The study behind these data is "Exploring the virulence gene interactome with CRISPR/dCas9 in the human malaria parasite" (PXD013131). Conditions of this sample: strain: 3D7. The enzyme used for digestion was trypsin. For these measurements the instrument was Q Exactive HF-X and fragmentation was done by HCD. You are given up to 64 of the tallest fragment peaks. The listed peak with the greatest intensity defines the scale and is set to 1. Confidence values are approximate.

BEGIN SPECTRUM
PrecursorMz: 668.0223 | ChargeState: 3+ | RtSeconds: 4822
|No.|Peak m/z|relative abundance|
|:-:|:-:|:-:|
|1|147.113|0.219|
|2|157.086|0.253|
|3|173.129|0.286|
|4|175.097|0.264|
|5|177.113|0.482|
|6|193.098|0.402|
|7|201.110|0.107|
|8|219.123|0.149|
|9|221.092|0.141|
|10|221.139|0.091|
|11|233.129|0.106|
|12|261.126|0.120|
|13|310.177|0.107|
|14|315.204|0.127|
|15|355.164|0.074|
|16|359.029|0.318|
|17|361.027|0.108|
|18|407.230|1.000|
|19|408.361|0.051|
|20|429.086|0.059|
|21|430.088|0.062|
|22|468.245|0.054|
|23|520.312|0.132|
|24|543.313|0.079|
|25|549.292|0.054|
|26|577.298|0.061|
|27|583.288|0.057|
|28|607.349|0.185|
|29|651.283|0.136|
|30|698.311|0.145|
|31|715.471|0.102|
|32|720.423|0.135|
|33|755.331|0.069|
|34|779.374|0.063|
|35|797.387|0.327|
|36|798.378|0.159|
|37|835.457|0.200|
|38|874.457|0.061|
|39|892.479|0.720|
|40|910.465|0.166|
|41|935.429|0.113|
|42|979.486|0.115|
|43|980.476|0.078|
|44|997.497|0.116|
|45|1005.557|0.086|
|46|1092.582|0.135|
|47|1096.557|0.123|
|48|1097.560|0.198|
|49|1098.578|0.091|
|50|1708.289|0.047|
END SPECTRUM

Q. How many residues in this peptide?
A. Residues: 18.

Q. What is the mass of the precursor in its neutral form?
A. 2001.045 Da, found by subtracting 1.00728 from the m/z and multiplying the difference by 3.

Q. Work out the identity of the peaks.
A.
ion	m/z
y(3)	407.230
y(8)	892.479
a(2)	193.098
b(7)	797.387
y(1)	147.113
y(7)	835.457
y(5)	607.349
b(8)	910.465
b(6)	698.311
b(2)	221.092
y(10)	1092.582
y(6)	720.423
y(4)	520.312
PY internal	261.126
b(9)	997.497
b(9)-H2O	979.486
y(2)	310.177
PY-CO internal	233.129
y(9)	1005.557
b(9)-NH3	980.476
b(7)-H2O	779.374
y(8)-H2O	874.457
b(5)	583.288

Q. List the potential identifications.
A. GYFSKDVISLGDLSLPYK
Conf.: 99%

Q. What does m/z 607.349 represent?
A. m/z 607.349, ion y(5), the last 5 residues (SLPYK), charge 1+.

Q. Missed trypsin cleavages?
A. 1, on the C-terminal side of K5.